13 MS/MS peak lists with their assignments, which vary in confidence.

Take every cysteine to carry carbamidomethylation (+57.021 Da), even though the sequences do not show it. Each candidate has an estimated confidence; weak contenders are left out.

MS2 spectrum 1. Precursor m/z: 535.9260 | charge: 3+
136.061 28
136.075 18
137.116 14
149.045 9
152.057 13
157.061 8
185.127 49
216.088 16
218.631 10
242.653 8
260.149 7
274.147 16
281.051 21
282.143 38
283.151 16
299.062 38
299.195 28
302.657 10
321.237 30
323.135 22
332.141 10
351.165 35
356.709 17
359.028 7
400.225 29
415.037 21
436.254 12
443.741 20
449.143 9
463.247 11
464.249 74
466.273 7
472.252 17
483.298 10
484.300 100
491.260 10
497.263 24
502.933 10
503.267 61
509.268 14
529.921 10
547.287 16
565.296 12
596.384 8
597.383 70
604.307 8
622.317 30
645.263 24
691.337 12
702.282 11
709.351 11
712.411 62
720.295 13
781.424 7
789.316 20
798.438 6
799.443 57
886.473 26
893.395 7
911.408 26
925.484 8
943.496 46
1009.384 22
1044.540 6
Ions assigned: 136.075 -> imm. Y | 185.127 -> y1 | 242.653 -> y3²⁺ | 282.143 -> b2 | 283.151 -> b5-H3PO4²⁺ | 299.195 -> y4²⁺ | 321.237 -> y2 | 323.135 -> b5-H2O²⁺ | 332.141 -> b5²⁺ | 351.165 -> b3-H3PO4 | 356.709 -> y5²⁺ | 400.225 -> y6²⁺ | 443.741 -> y7²⁺ | 449.143 -> b3 | 463.247 -> y8-H2O²⁺ | 464.249 -> b4-H3PO4 | 472.252 -> y8²⁺ | 484.300 -> y3 | 503.267 -> prec-H3PO4³⁺ | 529.921 -> prec-H2O³⁺ | 565.296 -> b5-H3PO4 | 597.383 -> y4 | 622.317 -> b6-H3PO4 | 645.263 -> b5-H2O | 702.282 -> b6-H2O | 709.351 -> b7-H3PO4 | 712.411 -> y5 | 720.295 -> b6 | 789.316 -> b7-H2O | 799.443 -> y6 | 886.473 -> y7 | 911.408 -> b9-H3PO4 | 925.484 -> y8-H2O | 943.496 -> y8 | 1009.384 -> b9 | 1044.540 -> y9
Candidates: {"R[+10.0083]DS[+79.9663]LTGSSDLYK[+8.0142]R[+10.0083]": "99%"}

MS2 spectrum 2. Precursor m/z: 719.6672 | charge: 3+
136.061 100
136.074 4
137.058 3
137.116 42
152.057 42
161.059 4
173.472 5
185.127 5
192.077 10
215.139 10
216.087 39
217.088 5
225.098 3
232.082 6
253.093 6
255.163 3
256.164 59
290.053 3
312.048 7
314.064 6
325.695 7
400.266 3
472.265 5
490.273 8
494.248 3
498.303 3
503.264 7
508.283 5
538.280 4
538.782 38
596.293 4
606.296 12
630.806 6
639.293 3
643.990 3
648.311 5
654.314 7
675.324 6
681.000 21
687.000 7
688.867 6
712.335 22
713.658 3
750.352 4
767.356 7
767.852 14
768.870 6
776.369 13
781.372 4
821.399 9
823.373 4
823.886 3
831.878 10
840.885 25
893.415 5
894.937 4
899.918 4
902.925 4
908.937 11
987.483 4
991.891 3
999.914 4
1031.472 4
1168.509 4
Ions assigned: 136.074 -> imm. Y | 185.127 -> y1 | 215.139 -> a2 | 256.164 -> y2 | 325.695 -> y5²⁺ | 490.273 -> b4-H2O | 503.264 -> y8²⁺ | 508.283 -> b4 | 538.280 -> int. EEIR[+10.0083] | 538.782 -> y9²⁺ | 596.293 -> y10²⁺ | 630.806 -> y11-H3PO4²⁺ | 687.000 -> prec-H3PO4³⁺ | 712.335 -> y12-H3PO4²⁺ | 713.658 -> prec-H2O³⁺ | 776.369 -> y13-H3PO4²⁺ | 840.885 -> y14-H3PO4²⁺ | 908.937 -> y15-H3PO4²⁺
Candidates: {"ELK[+8.0142]EQYS[+79.9663]DAPEEIR[+10.0083]DAR[+10.0083]": "99%"}

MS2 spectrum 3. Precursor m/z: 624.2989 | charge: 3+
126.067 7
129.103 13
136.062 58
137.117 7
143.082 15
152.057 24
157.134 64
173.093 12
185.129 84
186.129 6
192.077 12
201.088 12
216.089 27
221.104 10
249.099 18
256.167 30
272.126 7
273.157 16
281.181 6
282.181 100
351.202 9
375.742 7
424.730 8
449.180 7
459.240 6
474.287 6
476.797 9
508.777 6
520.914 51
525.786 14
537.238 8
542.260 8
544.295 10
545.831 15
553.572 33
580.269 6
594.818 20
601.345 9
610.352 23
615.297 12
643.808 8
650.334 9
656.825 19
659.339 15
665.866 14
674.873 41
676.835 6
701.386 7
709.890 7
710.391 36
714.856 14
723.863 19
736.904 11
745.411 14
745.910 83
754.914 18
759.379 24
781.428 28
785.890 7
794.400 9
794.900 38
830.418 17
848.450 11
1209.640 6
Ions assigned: 143.082 -> int. AA | 157.134 -> a2 | 173.093 -> int. TA | 185.129 -> b2 | 186.129 -> b2 iso1 | 201.088 -> int. AE | 216.089 -> y3-H2O²⁺ | 256.167 -> b3 | 272.126 -> int. AAE | 282.181 -> y2 | 351.202 -> y3-H3PO4 | 375.742 -> y6-H3PO4²⁺ | 424.730 -> y6²⁺ | 449.180 -> y3 | 459.240 -> y7-H3PO4²⁺ | 508.777 -> y8-H3PO4²⁺ | 544.295 -> y9-H3PO4²⁺ | 594.818 -> b12-H3PO4²⁺ | 643.808 -> b12²⁺ | 659.339 -> y11-H3PO4²⁺ | 723.863 -> y12-H3PO4²⁺ | 759.379 -> y13-H3PO4²⁺ | 794.900 -> b15-H3PO4²⁺ | 848.450 -> y6
Candidates: {"LAAAEETAVS[+79.9663]PR[+10.0083]K[+8.0142]S[+79.9663]PR[+10.0083]": "99%"}

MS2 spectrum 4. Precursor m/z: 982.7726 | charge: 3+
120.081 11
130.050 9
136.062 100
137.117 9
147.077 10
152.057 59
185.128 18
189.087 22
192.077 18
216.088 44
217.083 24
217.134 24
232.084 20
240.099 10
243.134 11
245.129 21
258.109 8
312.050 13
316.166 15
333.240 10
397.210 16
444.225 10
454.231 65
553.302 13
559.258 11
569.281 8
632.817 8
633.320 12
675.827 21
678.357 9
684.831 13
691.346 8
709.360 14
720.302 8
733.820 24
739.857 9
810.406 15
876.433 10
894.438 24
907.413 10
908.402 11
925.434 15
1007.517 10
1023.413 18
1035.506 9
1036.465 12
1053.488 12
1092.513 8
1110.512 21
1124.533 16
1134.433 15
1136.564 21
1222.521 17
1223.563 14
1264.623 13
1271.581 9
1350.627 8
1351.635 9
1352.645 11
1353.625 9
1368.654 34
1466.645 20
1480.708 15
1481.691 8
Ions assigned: 120.081 -> imm. F | 185.128 -> y1 | 189.087 -> a2 | 217.083 -> b2 | 217.134 -> int. PF-CO | 240.099 -> int. EQ-H2O | 243.134 -> int. EL | 245.129 -> int. PF | 258.109 -> int. EQ | 316.166 -> int. PFA | 333.240 -> int. PVK[+8.0142] | 397.210 -> y3 | 444.225 -> int. QPFA | 454.231 -> y4 | 553.302 -> y5 | 559.258 -> int. PFAQD | 678.357 -> b6 | 684.831 -> y13-H3PO4²⁺ | 709.360 -> y7-H3PO4 | 720.302 -> y6 | 733.820 -> y13²⁺ | 810.406 -> y8-H3PO4 | 876.433 -> b8-H2O | 894.438 -> b8 | 925.434 -> y9-H3PO4 | 1023.413 -> y9 | 1053.488 -> y10-H3PO4 | 1092.513 -> b10-H2O | 1110.512 -> b10 | 1124.533 -> y11-H3PO4 | 1134.433 -> y10-NH3 | 1222.521 -> y11 | 1271.581 -> y12-H3PO4 | 1352.645 -> b12 | 1368.654 -> y13-H3PO4 | 1466.645 -> y13 | 1480.708 -> b13 | 1481.691 -> b13 iso1
Candidates: {"SEPVK[+8.0142]EESSELEQPFAQDTSS[+79.9663]VGPDR[+10.0083]": "80%", "SEPVK[+8.0142]EESSELEQPFAQDTS[+79.9663]SVGPDR[+10.0083]": "15%"}

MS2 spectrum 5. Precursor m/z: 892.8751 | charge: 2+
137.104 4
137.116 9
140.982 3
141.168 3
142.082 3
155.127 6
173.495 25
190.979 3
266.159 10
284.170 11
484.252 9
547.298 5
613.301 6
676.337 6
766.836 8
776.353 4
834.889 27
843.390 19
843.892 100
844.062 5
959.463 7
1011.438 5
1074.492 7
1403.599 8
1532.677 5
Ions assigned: 137.116 -> y1-H2O | 155.127 -> y1 | 266.159 -> y2-H2O | 284.170 -> y2 | 484.252 -> y4 | 547.298 -> b4 | 613.301 -> y5 | 676.337 -> b5 | 766.836 -> b13-H3PO4²⁺ | 843.892 -> prec-H3PO4²⁺ | 959.463 -> b8-H3PO4 | 1011.438 -> y9-H3PO4 | 1074.492 -> b9-H3PO4 | 1403.599 -> b12-H3PO4
Candidates: {"ER[+10.0083]DK[+8.0142]EVS[+79.9663]DDEAEEK[+8.0142]": "99%"}

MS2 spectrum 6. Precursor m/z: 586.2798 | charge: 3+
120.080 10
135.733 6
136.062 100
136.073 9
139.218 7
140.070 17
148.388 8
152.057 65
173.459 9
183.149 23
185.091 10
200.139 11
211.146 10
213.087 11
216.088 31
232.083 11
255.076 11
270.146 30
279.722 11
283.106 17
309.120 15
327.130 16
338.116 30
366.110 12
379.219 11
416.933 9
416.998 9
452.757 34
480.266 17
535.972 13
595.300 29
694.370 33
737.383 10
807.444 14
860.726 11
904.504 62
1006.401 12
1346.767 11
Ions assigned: 213.087 -> b2-H2O | 327.130 -> b3-H2O | 379.219 -> y3 | 452.757 -> y8²⁺ | 480.266 -> y4 | 595.300 -> y5 | 694.370 -> y6 | 807.444 -> y7 | 904.504 -> y8
Candidates: {"ETNLDS[+79.9663]LPLVDTHSK[+8.0142]": "85%", "ET[+79.9663]NLDSLPLVDTHSK[+8.0142]": "5%"}

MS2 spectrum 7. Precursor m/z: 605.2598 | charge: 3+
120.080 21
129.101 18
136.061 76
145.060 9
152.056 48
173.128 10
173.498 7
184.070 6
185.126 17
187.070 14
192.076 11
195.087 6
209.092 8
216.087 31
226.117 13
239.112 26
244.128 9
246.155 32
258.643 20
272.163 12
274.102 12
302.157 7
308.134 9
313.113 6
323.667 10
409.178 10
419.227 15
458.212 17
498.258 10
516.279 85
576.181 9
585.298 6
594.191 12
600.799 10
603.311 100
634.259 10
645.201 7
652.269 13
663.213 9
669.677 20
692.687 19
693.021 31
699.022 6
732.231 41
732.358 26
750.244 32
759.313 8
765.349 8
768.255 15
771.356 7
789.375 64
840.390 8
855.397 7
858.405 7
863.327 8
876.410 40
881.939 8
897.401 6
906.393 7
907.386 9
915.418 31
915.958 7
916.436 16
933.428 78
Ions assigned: 120.080 -> imm. F | 145.060 -> int. GS | 185.126 -> y1 | 187.070 -> int. GE | 239.112 -> b2 | 258.643 -> y4²⁺ | 274.102 -> int. SGE | 302.157 -> y5²⁺ | 308.134 -> b3-H3PO4 | 409.178 -> b4-H3PO4 | 419.227 -> y3 | 458.212 -> y9-H2O²⁺ | 516.279 -> y4 | 576.181 -> b5-H2O | 585.298 -> y5-H2O | 594.191 -> b5 | 603.311 -> y5 | 663.213 -> b6-H2O | 732.358 -> y6 | 750.244 -> b7-H2O | 768.255 -> b7 | 789.375 -> y7 | 840.390 -> b9-H3PO4 | 863.327 -> b8-H2O | 876.410 -> y8 | 907.386 -> prec²⁺ | 915.418 -> y9-H2O | 916.436 -> y9-H2O iso1 | 933.428 -> y9
Candidates: {"THS[+79.9663]TSSSLGSGESPFSR[+10.0083]": "85%", "THSTS[+79.9663]SSLGSGESPFSR[+10.0083]": "5%"}

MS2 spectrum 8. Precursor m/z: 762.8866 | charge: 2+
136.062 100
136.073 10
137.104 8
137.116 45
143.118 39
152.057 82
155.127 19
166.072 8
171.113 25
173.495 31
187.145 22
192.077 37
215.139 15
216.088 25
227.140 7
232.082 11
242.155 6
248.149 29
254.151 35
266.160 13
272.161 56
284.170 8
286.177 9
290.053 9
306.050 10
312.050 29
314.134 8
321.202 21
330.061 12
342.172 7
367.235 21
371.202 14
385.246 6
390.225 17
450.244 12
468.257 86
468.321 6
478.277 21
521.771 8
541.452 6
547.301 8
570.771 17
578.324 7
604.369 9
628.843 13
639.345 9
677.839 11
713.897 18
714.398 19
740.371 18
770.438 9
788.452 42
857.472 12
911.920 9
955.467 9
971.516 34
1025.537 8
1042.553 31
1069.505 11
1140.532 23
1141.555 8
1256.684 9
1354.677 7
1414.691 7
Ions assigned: 137.116 -> y1-H2O | 143.118 -> a2 | 155.127 -> y1 | 171.113 -> b2 | 187.145 -> int. TI-CO | 215.139 -> int. TI | 254.151 -> b3-H2O | 266.160 -> y2-H2O | 272.161 -> b3 | 284.170 -> y2 | 286.177 -> int. TIA | 314.134 -> int. PSE | 321.202 -> int. PSK[+8.0142] | 367.235 -> b4-H2O | 371.202 -> y3 | 385.246 -> b4 | 450.244 -> y4-H2O | 468.257 -> y4 | 521.771 -> y10-H3PO4²⁺ | 570.771 -> y10²⁺ | 578.324 -> y11-H3PO4²⁺ | 604.369 -> y5 | 628.843 -> y12-H3PO4²⁺ | 639.345 -> b7-H3PO4 | 677.839 -> y12²⁺ | 713.897 -> prec-H3PO4²⁺ | 714.398 -> prec-H3PO4²⁺ iso1 | 770.438 -> y7-H2O | 788.452 -> y7 | 857.472 -> y8-H3PO4 | 955.467 -> y8 | 971.516 -> y9-H3PO4 | 1042.553 -> y10-H3PO4 | 1069.505 -> y9 | 1140.532 -> y10 | 1256.684 -> y12-H3PO4 | 1354.677 -> y12
Candidates: {"AVTIANS[+79.9663]PSK[+8.0142]PSEK[+8.0142]": "99%"}

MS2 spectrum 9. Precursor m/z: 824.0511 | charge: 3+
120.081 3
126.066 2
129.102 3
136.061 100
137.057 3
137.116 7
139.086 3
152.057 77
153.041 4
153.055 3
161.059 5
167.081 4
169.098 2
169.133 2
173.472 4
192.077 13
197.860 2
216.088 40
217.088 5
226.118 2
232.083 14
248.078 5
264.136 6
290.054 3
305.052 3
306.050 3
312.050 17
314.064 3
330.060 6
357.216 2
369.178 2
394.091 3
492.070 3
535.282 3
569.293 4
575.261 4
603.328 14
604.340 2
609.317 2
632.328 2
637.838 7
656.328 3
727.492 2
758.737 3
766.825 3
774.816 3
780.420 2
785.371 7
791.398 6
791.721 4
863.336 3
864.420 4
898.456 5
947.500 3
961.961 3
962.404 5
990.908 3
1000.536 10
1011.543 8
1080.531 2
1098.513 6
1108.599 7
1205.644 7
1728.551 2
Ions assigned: 357.216 -> y3 | 369.178 -> b3 | 569.293 -> y5 | 603.328 -> y11²⁺ | 637.838 -> y12-H3PO4²⁺ | 656.328 -> y6 | 785.371 -> y7 | 791.398 -> prec-H3PO4³⁺ | 791.721 -> prec-H3PO4³⁺ iso1 | 863.336 -> b7 | 864.420 -> b8-H3PO4 | 898.456 -> y8 | 962.404 -> b8 | 1000.536 -> b9-H3PO4 | 1011.543 -> y9 | 1098.513 -> b9 | 1108.599 -> y10 | 1205.644 -> y11
Candidates: {"R[+10.0083]SDS[+79.9663]QQAVK[+8.0142]S[+79.9663]PPLLESPDATR[+10.0083]": "90%", "R[+10.0083]S[+79.9663]DSQQAVK[+8.0142]S[+79.9663]PPLLESPDATR[+10.0083]": "10%"}

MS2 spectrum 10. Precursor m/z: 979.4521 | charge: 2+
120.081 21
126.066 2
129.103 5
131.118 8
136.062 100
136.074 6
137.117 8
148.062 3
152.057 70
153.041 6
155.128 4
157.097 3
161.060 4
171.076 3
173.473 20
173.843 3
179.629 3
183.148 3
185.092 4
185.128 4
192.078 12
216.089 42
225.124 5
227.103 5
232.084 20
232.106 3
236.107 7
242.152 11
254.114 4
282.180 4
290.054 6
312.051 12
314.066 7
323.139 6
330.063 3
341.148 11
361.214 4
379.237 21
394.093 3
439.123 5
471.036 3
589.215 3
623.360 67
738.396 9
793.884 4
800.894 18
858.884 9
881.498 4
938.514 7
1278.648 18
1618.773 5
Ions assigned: 120.081 -> imm. F | 185.128 -> y1 | 225.124 -> b2-NH3 | 242.152 -> b2 | 282.180 -> y2 | 323.139 -> int. PEN-H2O | 341.148 -> int. PEN | 379.237 -> y3 | 439.123 -> int. PSSS[+79.9663] | 623.360 -> y5 | 738.396 -> y6 | 858.884 -> y15²⁺ | 938.514 -> y8 | 1278.648 -> y11 | 1618.773 -> y15-H3PO4
Candidates: {"LQPSSS[+79.9663]PENSLDPFPPR[+10.0083]": "70%", "LQPSS[+79.9663]SPENSLDPFPPR[+10.0083]": "15%", "LQPS[+79.9663]SSPENSLDPFPPR[+10.0083]": "15%"}

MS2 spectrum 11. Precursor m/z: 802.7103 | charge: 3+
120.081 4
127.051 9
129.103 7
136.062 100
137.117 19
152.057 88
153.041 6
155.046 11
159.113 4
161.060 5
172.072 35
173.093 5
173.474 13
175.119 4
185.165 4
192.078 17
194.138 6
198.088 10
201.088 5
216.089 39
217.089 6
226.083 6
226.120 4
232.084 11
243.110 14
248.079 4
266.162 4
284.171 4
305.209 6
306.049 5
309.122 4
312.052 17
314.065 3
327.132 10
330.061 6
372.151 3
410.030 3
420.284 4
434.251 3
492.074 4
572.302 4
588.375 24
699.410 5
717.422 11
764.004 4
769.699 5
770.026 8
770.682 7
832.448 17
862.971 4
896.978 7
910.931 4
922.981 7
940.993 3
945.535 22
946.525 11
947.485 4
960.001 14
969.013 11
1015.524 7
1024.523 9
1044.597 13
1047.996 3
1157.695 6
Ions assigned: 137.117 -> y1-H2O | 155.046 -> b2-NH3 | 172.072 -> b2 | 226.083 -> b3-NH3 | 243.110 -> b3 | 266.162 -> y2-H2O | 284.171 -> y2 | 305.209 -> int. PAK[+8.0142] | 372.151 -> b4 | 420.284 -> y3 | 434.251 -> int. EPAK[+8.0142] | 588.375 -> y5 | 699.410 -> y6-H2O | 717.422 -> y6 | 832.448 -> y7 | 896.978 -> y16-H3PO4²⁺ | 945.535 -> y8 | 946.525 -> y8 iso1 | 969.013 -> y18-H3PO4²⁺ | 1044.597 -> y9 | 1157.695 -> y10
Candidates: {"GNAEGSS[+79.9663]DEEGK[+8.0142]LVIDEPAK[+8.0142]EK[+8.0142]": "80%", "GNAEGS[+79.9663]SDEEGK[+8.0142]LVIDEPAK[+8.0142]EK[+8.0142]": "20%"}

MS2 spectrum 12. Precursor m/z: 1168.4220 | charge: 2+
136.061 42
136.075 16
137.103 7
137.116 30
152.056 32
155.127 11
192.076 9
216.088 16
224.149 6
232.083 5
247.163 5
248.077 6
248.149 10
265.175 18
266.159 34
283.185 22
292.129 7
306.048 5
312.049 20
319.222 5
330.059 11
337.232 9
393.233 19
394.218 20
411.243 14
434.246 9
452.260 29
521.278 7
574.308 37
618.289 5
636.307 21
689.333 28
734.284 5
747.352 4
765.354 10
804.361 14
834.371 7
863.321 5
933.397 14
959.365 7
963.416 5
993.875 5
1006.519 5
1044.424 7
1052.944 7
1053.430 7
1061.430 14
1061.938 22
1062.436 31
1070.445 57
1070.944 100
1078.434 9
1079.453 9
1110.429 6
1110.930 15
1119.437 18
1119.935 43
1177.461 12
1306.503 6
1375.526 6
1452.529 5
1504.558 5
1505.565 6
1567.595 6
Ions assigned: 136.075 -> imm. Y | 137.116 -> y1-H2O | 155.127 -> y1 | 224.149 -> b2 | 265.175 -> y2-H2O | 266.159 -> y2-NH3 | 283.185 -> y2 | 292.129 -> int. YQ | 319.222 -> b3-H2O | 337.232 -> b3 | 393.233 -> y3-H2O | 394.218 -> y3-NH3 | 411.243 -> y3 | 434.246 -> b4-H2O | 452.260 -> b4 | 521.278 -> b5-H3PO4 | 574.308 -> y4 | 636.307 -> b6-H3PO4 | 689.333 -> y5 | 734.284 -> b6 | 765.354 -> b7-H3PO4 | 804.361 -> y6 | 863.321 -> b7 | 933.397 -> y7 | 1044.424 -> y8-H2O | 1062.436 -> y8 | 1119.437 -> prec-H3PO4²⁺ | 1119.935 -> prec-H3PO4²⁺ iso1 | 1177.461 -> y9 | 1306.503 -> y10 | 1375.526 -> y11-H3PO4
Candidates: {"K[+8.0142]SLDS[+79.9663]DES[+79.9663]EDEEDDYQQK[+8.0142]": "98%"}

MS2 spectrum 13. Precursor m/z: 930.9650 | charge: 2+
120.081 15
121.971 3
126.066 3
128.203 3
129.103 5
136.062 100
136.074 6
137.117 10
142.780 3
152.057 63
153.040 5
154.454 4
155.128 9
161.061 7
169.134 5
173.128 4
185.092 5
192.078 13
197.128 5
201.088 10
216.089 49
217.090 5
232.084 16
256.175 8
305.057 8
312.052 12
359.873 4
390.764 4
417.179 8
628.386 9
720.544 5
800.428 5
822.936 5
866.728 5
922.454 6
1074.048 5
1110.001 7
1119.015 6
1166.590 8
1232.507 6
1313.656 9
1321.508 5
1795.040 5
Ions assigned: none made
Candidates: unknown

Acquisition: Organism of origin: Homo sapiens. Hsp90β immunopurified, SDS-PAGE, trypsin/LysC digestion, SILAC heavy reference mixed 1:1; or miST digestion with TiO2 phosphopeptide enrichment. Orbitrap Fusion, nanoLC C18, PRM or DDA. The mass spectrometer was Orbitrap Fusion.